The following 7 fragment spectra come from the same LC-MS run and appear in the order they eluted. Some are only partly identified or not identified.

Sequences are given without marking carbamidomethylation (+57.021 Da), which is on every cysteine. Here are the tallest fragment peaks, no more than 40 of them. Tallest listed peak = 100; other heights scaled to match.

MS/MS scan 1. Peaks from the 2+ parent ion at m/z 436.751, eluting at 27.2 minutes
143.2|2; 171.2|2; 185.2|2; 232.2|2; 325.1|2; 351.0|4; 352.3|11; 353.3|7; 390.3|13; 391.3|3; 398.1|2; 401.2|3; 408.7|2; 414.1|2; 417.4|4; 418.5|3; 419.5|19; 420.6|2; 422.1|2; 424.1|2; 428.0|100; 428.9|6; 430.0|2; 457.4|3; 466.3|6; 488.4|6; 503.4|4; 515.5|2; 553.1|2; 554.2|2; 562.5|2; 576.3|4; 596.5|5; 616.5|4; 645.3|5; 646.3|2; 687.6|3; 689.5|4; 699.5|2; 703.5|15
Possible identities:
1) QQLLGTGR | medium
Neutral mass: 871.487 Da
Peak annotations: 232.2 y2, 352.3 b3-H2O, 390.3 y4, 391.3 y4 isotope, 428.0 parent-H2O++, 466.3 b4-NH3, 503.4 y5, 616.5 y6

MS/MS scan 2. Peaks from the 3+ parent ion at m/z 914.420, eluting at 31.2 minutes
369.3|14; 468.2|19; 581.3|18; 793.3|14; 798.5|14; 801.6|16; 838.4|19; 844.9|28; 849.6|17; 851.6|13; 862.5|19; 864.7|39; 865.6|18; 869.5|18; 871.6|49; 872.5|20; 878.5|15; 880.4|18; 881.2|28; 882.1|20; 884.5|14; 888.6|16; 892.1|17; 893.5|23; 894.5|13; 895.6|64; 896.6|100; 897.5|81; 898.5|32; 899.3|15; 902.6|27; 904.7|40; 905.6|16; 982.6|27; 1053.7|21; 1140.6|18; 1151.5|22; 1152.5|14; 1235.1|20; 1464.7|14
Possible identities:
1) SRDESASETSTPSEHSAAPSPQVEVR | low
Neutral mass: 2740.238 Da
Peak annotations: 801.6 b15++, 844.9 b16++, 862.5 b8, 871.6 b17-H2O++, 880.4 b17++, 982.6 y9, 1053.7 y10, 1140.6 y11, 1151.5 b11, 1152.5 b11 isotope, 1464.7 b14

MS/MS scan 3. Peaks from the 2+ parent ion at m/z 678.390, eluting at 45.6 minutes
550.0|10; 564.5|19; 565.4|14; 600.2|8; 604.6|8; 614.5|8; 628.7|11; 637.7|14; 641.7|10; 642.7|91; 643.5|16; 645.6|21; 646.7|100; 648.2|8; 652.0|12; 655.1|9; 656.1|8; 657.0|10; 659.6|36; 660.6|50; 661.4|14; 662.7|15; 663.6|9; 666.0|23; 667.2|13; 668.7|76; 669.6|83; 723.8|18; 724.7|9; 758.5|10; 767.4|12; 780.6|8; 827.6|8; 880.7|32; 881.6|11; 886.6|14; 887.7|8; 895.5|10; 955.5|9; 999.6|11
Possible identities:
1) VGTVLQLM[Oxidation]HTLK | fairly high
Elemental formula: C60H106N16O17S
Neutral mass: 1354.765 Da
Peak annotations: 550.0 y9++, 645.6 y5, 669.6 parent-H2O++, 758.5 y6, 886.6 y7, 887.7 y7 isotope, 999.6 y8

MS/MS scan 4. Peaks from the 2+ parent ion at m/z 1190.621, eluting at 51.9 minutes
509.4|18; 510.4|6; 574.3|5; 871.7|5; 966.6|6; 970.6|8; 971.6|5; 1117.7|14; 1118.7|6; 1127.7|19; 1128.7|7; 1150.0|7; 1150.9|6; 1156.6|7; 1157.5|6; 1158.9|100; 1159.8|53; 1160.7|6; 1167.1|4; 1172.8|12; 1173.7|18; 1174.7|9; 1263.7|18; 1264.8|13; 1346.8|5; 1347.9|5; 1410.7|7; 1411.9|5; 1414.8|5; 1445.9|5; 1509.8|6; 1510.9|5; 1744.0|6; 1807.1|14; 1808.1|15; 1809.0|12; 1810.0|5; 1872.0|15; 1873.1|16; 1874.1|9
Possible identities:
1) KQSTEPSIVM[Oxidation]PSIGLSAEPPAPK | fairly high
Elemental formula: C104H174N26O35S
Neutral mass: 2379.227 Da
Peak annotations: 509.4 y5, 510.4 y5 isotope, 574.3 b5, 871.7 b8, 966.6 y10, 970.6 b9, 971.6 b9 isotope, 1117.7 b10, 1118.7 b10 isotope, 1263.7 y13, 1264.8 y13 isotope, 1410.7 y14, 1411.9 y14 isotope, 1414.8 b13, 1509.8 y15, 1510.9 y15 isotope, 1807.1 y18, 1808.1 y18 isotope, 1872.0 b18, 1873.1 b18 isotope

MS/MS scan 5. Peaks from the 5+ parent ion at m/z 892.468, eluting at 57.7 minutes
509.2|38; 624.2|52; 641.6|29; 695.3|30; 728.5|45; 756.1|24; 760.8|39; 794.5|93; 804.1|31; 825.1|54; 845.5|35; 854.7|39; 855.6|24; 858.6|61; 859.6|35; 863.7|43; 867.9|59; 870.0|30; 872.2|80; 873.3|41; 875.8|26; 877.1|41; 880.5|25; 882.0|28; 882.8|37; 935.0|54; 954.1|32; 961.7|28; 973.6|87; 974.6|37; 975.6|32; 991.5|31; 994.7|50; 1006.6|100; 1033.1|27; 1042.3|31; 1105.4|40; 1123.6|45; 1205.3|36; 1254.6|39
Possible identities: not identified
Neutral mass: 4457.304 Da

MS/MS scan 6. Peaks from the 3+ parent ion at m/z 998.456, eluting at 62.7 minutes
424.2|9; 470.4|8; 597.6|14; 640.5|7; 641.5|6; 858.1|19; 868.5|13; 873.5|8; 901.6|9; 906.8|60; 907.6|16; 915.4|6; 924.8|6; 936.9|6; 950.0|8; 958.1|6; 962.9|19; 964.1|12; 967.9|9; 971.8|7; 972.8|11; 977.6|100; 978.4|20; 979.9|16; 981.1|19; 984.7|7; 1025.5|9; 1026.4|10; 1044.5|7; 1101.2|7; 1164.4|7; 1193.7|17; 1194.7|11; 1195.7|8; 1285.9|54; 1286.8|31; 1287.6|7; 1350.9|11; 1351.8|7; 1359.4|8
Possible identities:
1) M[Oxidation]EFPEQEKFPSSFAEPLDKGEMEFK | fairly high
Elemental formula: C135H197N29O44S2
Neutral mass: 2992.346 Da
Peak annotations: 424.2 b3, 597.6 y10++, 640.5 b10++, 858.1 y15++ or b22+++, 868.5 y7, 906.8 y16++ or y23+++, 979.9 y17++, 1044.5 y18++, 1193.7 y10, 1194.7 y10 isotope, 1285.9 y22++, 1359.4 y23++

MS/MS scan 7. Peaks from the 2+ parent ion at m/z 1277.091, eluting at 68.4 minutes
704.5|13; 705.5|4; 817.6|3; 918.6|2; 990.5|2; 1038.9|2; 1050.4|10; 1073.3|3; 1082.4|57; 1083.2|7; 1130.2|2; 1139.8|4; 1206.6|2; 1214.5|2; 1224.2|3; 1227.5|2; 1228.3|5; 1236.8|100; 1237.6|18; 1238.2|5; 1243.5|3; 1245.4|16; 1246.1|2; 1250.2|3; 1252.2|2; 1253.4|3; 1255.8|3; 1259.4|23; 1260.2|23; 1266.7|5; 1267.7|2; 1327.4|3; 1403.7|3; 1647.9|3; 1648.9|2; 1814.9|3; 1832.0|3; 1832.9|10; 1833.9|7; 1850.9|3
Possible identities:
1) QFDSPM[Oxidation]PSPFHGGSFTLPLDTMK | fairly high
Elemental formula: C115H169N27O35S2
Neutral mass: 2552.167 Da
Peak annotations: 704.5 y6, 817.6 y7, 918.6 y8, 1082.4 y20++, 1139.8 y21++, 1266.7 y12, 1267.7 y12 isotope, 1403.7 y13, 1647.9 y15, 1648.9 y15 isotope, 1814.9 y17-NH3, 1832.9 b17-NH3, 1833.9 b17-NH3 isotope

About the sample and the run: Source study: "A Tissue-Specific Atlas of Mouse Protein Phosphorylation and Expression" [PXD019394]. Organism of origin: Mus musculus. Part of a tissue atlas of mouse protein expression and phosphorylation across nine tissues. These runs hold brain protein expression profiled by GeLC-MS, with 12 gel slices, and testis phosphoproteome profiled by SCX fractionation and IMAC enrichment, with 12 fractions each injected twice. Experimental condition: run type: fraction series; material: brain; extract: whole proteome, in-gel tryptic digest; fraction: 2. Peptides were generated by digestion with trypsin. Instrument: LTQ Orbitrap, CID. Fragments were measured at unit resolution, so match them within 0.5 m/z.